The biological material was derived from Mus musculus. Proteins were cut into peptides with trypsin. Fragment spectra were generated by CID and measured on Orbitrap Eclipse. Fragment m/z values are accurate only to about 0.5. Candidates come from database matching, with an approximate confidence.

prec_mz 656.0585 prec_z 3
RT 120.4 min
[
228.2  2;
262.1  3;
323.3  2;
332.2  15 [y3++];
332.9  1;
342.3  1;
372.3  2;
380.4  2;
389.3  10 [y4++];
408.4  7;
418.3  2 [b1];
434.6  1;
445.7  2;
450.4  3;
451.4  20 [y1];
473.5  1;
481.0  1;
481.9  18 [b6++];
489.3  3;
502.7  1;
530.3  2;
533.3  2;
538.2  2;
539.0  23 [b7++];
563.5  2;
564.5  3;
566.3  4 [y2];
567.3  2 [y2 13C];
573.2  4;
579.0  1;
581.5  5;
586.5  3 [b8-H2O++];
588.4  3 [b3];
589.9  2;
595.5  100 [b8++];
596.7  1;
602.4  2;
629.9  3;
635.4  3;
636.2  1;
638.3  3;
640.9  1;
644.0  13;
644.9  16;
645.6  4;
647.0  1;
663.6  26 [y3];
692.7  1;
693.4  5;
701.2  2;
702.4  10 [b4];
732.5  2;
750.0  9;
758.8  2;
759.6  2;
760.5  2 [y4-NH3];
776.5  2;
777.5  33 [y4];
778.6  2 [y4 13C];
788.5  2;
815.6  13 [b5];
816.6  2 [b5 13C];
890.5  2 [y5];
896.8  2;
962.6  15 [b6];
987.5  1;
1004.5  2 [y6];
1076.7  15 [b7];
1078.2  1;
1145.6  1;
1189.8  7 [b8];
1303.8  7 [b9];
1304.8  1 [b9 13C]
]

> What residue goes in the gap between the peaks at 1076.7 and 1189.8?
The residue matching the gap of 113.1 is leucine or isoleucine (L/I), residue mass 113.1.

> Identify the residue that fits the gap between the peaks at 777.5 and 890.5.
gap=113.0; residue=leucine or isoleucine (L/I); residue mass=113.1

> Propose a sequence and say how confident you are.
[+304.2071]-IGLNLFNINPDK[+304.2071], 99%